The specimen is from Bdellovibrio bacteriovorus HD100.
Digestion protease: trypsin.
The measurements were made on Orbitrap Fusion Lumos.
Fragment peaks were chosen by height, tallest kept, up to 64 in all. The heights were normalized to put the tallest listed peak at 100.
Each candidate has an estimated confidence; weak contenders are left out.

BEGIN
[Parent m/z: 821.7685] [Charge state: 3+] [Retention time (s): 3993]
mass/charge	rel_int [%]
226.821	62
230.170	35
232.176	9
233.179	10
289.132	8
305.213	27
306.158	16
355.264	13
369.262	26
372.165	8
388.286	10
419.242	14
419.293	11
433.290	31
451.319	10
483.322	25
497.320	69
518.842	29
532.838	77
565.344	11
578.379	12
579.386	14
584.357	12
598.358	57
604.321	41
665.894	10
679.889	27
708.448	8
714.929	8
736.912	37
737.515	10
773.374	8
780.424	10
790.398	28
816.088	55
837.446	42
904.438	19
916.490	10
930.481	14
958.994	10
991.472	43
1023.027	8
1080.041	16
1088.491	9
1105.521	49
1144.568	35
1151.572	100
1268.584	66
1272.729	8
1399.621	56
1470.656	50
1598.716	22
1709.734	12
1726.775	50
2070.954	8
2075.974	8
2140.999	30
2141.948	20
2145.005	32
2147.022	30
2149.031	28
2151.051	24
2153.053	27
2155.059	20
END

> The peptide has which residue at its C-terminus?
R = arginine.

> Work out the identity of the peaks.
y(2) (306.158), y(3) (419.242), y(5) (604.321), y(6) (790.398), y(7) (904.438), y(8) (991.472), y(9) (1105.521), y(10) (1268.584), y(11) (1399.621), y(12) (1470.656), y(13) (1598.716), y(14) (1726.775), b(1) (737.515), b(1)^2+ (369.262), b(2)^2+ (433.290), b(3)^2+ (497.320), b(4)^2+ (532.838), b(5)^2+ (598.358), b(6)^2+ (679.889), b(7)^2+ (736.912), b(8)^2+ (780.424), b(9)^2+ (837.446), b(10)^2+ (930.481), b(11)^2+ (958.994), b(12)^2+ (1023.027), y(2)-17 (289.132), y(6)-17 (773.374), y(9)-17 (1088.491), y(14)-17 (1709.734), parent-17^3+ (816.088), WGQ internal (372.165), intact tag (305.213)

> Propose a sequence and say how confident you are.
  (tmtpro)-K(tmtpro)QQAMYNSNWGQLMR, 99%

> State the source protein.
5'-nucleotidase (Bd3551, Q6MHJ1), residues 396 to 410.

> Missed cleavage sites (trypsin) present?
1: after K1.

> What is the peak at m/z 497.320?
What appears at m/z 497.320 is b(3)^2+, namely the first 3 residues (KQQ), charge 2+.

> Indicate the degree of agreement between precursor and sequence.
m/z (calc) = 821.7675; error = +1.2 ppm.